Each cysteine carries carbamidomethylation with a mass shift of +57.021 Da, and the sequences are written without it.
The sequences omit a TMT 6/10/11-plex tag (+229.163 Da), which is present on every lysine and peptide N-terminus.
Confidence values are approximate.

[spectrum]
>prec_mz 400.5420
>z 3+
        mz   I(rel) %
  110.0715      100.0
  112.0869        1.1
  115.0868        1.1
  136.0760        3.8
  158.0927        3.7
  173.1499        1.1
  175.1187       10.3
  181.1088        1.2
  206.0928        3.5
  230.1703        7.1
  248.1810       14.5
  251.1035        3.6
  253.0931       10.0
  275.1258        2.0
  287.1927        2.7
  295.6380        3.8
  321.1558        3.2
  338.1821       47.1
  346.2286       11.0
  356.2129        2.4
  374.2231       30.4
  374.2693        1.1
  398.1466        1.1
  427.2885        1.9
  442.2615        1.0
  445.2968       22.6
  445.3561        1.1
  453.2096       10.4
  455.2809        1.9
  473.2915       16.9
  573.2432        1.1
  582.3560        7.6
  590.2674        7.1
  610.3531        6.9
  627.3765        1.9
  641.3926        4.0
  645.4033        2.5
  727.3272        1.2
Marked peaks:
ion	m/z
Imm-H	110.0715
Imm-R-NH3	112.0869
Imm-Y	136.0760
y1-NH3	158.0927
y1	175.1187
whole tag	230.1703
int HD	253.0931
int HH	275.1258
b1	287.1927
y4++	295.6380
y2-NH3	321.1558
y2	338.1821
a2	346.2286
b2-H2O	356.2129
b2	374.2231
a3	445.2968
y3	453.2096
b3-H2O	455.2809
b3	473.2915
y4-NH3	573.2432
a4	582.3560
y4	590.2674
b4	610.3531
y5	727.3272
Top hit: GSVHHDYR (firm, 99%)
Formula: C49[13C]4H79N16[15N]O15
Theoretical neutral mass: 1198.6046 Da
Explained intensity: 89%
Cleavages seen: 7 of 7
Source protein: Cholesterol side-chain cleavage enzyme, mitochondrial (CYP11A1, P05108)
Protein positions: 292-299
Neutral mass: 1198.604 Da

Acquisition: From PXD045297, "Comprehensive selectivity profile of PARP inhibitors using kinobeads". This sample is of Homo sapiens origin. The sample: material: lysate mix of HEK293, K-562, HepG2 cells and placenta; method: kinobeads pull-down, TMT labelled. The digest was prepared with trypsin.